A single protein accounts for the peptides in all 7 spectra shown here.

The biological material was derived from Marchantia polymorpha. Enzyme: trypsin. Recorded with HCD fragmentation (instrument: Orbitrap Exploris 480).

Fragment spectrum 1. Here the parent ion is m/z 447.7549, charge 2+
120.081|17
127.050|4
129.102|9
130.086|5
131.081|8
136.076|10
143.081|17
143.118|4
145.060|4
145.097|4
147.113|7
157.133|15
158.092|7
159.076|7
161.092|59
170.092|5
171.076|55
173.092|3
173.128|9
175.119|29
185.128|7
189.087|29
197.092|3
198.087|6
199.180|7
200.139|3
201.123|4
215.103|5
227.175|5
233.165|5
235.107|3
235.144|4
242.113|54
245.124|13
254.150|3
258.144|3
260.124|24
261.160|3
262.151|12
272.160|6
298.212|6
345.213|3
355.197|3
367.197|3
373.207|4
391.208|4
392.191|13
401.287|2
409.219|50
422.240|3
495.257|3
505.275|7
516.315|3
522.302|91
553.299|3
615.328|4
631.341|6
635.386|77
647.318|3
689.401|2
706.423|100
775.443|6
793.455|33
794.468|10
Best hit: TSALLFSR, 0.99
Annotation: imm F = 120.08 | internal-SA-CO = 131.08 | internal-AL-CO = 157.13 | y1-NH3 = 158.09 | internal-SA = 159.08 | a2 = 161.09 | b2-H2O = 171.08 | y1 = 175.12 | internal-AL = 185.13 | b2 = 189.09 | internal-LL-CO = 199.18 | internal-LL = 227.18 | internal-LF-CO = 233.17 | internal-FS = 235.11 | b3-H2O = 242.11 | y2-NH3 = 245.12 | internal-SAL-H2O = 254.15 | b3 = 260.12 | internal-LF = 261.16 | y2 = 262.15 | internal-SAL = 272.16 | internal-ALL = 298.21 | a4 = 345.21 | b4-H2O = 355.20 | b4 = 373.21 | y3-H2O = 391.21 | y3-NH3 = 392.19 | y3 = 409.22 | y4-NH3 = 505.28 | y4 = 522.30 | y5 = 635.39 | y6-NH3 = 689.40 | y6 = 706.42 | y7-H2O = 775.44 | y7 = 793.46

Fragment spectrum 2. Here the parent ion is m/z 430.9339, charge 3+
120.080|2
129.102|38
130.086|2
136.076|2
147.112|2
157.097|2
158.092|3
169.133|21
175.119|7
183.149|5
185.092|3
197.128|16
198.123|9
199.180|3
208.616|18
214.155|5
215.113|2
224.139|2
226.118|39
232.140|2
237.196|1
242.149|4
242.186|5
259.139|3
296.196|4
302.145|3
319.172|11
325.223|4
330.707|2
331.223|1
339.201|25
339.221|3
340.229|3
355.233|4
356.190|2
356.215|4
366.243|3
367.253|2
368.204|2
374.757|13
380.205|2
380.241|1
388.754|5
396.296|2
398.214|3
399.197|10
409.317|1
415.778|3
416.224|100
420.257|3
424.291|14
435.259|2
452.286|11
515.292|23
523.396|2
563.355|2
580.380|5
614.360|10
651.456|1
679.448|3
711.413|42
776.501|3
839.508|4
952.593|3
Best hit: PQLLKPVVPSGR, 0.99
Annotation: internal-PS-CO = 157.10 | y1-NH3 = 158.09 | internal-PV-CO = 169.13 | y1 = 175.12 | internal-PS = 185.09 | internal-PV = 197.13 | a2 = 198.12 | y4 2+ = 208.62 | internal-QL-CO = 214.16 | y2-NH3 = 215.11 | b2 = 226.12 | y2 = 232.14 | internal-QL = 242.15 | internal-LK = 242.19 | internal-PVV = 296.20 | y3-NH3 = 302.15 | y3 = 319.17 | internal-KPV = 325.22 | b6-NH3 2+ = 330.71 | b3 = 339.20 | b6 2+ = 339.22 | internal-QLL = 355.23 | b7-NH3 2+ = 380.24 | b7 2+ = 388.75 | y4-H2O = 398.21 | y4-NH3 = 399.20 | y4 = 416.22 | y8 2+ = 420.26 | a4 = 424.29 | b4-NH3 = 435.26 | b4 = 452.29 | y5 = 515.29 | b5-NH3 = 563.36 | b5 = 580.38 | y6 = 614.36 | y7 = 711.41 | b7 = 776.50 | y8 = 839.51 | y9 = 952.59

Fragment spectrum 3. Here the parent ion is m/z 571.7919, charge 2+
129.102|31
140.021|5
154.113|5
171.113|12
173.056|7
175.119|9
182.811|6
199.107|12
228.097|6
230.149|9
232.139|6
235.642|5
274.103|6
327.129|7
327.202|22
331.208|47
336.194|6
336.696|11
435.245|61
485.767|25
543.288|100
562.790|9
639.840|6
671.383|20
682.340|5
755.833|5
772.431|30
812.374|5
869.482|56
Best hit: GDTPTKPDVGR, 0.99
Annotation: internal-TP-CO = 171.11 | b2 = 173.06 | y1 = 175.12 | internal-TP = 199.11 | internal-TK = 230.15 | y2 = 232.14 | b3 = 274.10 | internal-PTK = 327.20 | y3 = 331.21 | y6 2+ = 336.19 | y8 2+ = 435.25 | y9 2+ = 485.77 | y5 = 543.29 | parent-H2O 2+ = 562.79 | y6 = 671.38 | y7 = 772.43 | b8 = 812.37 | y8 = 869.48

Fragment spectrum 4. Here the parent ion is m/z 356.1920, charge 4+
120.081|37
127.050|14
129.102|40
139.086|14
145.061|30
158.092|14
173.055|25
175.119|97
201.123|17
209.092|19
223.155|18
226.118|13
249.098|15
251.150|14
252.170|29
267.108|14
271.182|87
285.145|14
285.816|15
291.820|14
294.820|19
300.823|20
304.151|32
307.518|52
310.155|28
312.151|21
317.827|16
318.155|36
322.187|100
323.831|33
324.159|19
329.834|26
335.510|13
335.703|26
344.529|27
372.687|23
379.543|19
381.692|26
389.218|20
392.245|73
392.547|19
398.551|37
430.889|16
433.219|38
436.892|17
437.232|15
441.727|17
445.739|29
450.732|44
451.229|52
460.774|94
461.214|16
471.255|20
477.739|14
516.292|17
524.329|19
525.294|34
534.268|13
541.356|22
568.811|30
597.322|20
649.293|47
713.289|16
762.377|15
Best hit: LDGSEHIEPIRR, 0.99
Annotation: y1-NH3 = 158.09 | y1 = 175.12 | a2 = 201.12 | y4 2+ = 271.18 | y7 3+ = 307.52 | y5 2+ = 335.70 | y9 3+ = 379.54 | y6 2+ = 392.25 | y10 3+ = 398.55 | y11 3+ = 436.89 | y7 2+ = 460.77 | y8-H2O 2+ = 516.29 | y4-NH3 = 524.33 | y8 2+ = 525.29 | y4 = 541.36 | y9 2+ = 568.81 | y10 2+ = 597.32

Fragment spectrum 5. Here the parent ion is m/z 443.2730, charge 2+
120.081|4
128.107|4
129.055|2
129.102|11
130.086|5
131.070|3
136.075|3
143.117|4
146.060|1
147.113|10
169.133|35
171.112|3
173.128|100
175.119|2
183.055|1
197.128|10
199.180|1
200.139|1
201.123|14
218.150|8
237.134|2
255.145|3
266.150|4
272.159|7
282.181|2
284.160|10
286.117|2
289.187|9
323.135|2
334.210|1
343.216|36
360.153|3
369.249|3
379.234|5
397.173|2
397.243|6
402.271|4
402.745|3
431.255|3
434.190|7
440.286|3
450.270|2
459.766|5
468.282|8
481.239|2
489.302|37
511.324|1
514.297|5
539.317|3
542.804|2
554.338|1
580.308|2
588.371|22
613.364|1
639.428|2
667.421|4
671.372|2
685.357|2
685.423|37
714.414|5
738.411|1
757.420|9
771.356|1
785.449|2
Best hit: SIPVSLAAK, 0.99
Annotation: y1-H2O = 129.10 | y1-NH3 = 130.09 | y1 = 147.11 | internal-PV-CO = 169.13 | a2 = 173.13 | internal-PV = 197.13 | y2-H2O = 200.14 | b2 = 201.12 | y2 = 218.15 | internal-PVS-H2O = 266.15 | y3-NH3 = 272.16 | internal-PVS = 284.16 | y3 = 289.19 | y7-H2O 2+ = 334.21 | y7 2+ = 343.22 | a4 = 369.25 | b4-H2O = 379.23 | b4 = 397.24 | y4 = 402.27 | internal-PVSLA = 468.28 | y5 = 489.30 | internal-PVSLAA = 539.32 | y6 = 588.37 | y7 = 685.42

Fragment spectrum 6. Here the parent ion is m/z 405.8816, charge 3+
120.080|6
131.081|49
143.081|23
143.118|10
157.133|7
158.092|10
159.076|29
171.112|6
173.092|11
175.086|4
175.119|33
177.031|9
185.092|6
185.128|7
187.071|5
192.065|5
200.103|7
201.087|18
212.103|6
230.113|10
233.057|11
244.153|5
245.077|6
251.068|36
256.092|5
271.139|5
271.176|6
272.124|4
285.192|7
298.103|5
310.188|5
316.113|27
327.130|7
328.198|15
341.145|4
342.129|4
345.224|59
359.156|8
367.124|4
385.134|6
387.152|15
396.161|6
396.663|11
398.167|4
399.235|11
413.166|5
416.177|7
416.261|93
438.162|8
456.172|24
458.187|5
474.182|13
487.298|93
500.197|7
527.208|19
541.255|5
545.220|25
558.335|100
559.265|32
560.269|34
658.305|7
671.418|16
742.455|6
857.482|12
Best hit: SAAEDALAAAGIR, 0.99
Annotation: a2 = 131.08 | internal-AA = 143.08 | internal-GI-CO = 143.12 | internal-AL-CO = 157.13 | y1-NH3 = 158.09 | b2 = 159.08 | internal-GI = 171.11 | internal-AE-CO = 173.09 | y1 = 175.12 | internal-AL = 185.13 | internal-DA = 187.07 | internal-AAG = 200.10 | internal-AE = 201.09 | b3-H2O = 212.10 | b3 = 230.11 | y5 2+ = 244.15 | internal-ED = 245.08 | internal-AAAG = 271.14 | y2-NH3 = 271.18 | internal-AAE = 272.12 | internal-AED-H2O = 298.10 | internal-AED = 316.11 | y3-NH3 = 328.20 | b4-H2O = 341.15 | y3 = 345.22 | b4 = 359.16 | internal-AAED = 387.15 | y4-NH3 = 399.24 | y4 = 416.26 | b5-H2O = 456.17 | b5 = 474.18 | y5 = 487.30 | b6-H2O = 527.21 | b6 = 545.22 | y6 = 558.34 | b7 = 658.31 | y7 = 671.42 | y8 = 742.46 | y9 = 857.48

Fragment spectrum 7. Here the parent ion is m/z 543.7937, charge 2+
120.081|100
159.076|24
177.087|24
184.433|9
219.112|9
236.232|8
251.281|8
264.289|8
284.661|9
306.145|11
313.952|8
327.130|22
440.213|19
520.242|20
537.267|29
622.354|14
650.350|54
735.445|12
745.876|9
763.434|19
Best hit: LPDNPIIFAS, 0.99
Annotation: imm F = 120.08 | y2-H2O = 159.08 | y2 = 177.09 | internal-FA = 219.11 | y3-H2O = 306.15 | internal-PDN = 327.13 | b4 = 440.21 | b5-NH3 = 520.24 | b5 = 537.27 | a6 = 622.35 | b6 = 650.35 | b7 = 763.43

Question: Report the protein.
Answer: non-specific serine/threonine protein kinase (AXG93_2587s1380, A0A176WSA1).

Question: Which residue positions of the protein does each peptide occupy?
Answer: GDTPTKPDVGR (19-29), TSALLFSR (44-51), SAAEDALAAAGIR (52-64), LPDNPIIFAS (600-609), LDGSEHIEPIRR (692-703), PQLLKPVVPSGR (933-944), SIPVSLAAK (1030-1038).

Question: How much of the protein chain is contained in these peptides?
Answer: They cover 7% of the protein, 75 of its 1115 residues.